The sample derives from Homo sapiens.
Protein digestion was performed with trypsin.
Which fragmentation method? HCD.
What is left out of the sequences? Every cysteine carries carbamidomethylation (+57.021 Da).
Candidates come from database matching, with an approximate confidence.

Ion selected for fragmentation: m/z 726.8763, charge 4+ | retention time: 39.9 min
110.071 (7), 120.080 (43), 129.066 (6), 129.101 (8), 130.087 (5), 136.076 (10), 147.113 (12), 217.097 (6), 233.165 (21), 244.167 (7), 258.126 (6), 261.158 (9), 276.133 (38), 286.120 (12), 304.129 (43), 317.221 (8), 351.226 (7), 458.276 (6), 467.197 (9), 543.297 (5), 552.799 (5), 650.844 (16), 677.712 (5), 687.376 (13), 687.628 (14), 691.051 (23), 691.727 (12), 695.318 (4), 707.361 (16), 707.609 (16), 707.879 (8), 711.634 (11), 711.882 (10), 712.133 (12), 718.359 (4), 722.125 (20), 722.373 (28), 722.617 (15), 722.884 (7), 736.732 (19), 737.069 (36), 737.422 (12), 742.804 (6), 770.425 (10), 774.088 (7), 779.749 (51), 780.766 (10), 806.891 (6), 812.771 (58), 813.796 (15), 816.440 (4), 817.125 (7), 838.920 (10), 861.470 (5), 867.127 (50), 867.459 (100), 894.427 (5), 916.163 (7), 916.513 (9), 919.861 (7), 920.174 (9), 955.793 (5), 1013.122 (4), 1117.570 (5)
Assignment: [Carbamyl]-NFYVEHPEVARLTPYEVDELRRK as its M+1 isotope
How sure: strong
Mods: carbamylation on the N-terminus | Molecular formula: C130H199N37O39 | Theoretical neutral mass: 2902.4726 Da | Cleavages seen: 9 of 22 | Precursor neutral mass: 2903.476 Da (M+1 peak)
Peak assignments:
y21+++ isotope: 867.459
y20+++: 812.771
y19+++: 779.749
y21+++: 867.127
Imm-F: 120.080
y18+++ isotope: 737.069
precursor-NH3++++: 722.373
y17+++: 691.051
precursor-H2O++++: 722.125
y18+++: 736.732
y1: 147.113
Imm-Y: 136.076
y1-H2O: 129.101
Imm-H: 110.071
y22+++: 916.163
y5++: 351.226
y7++: 458.276
y1-NH3: 130.087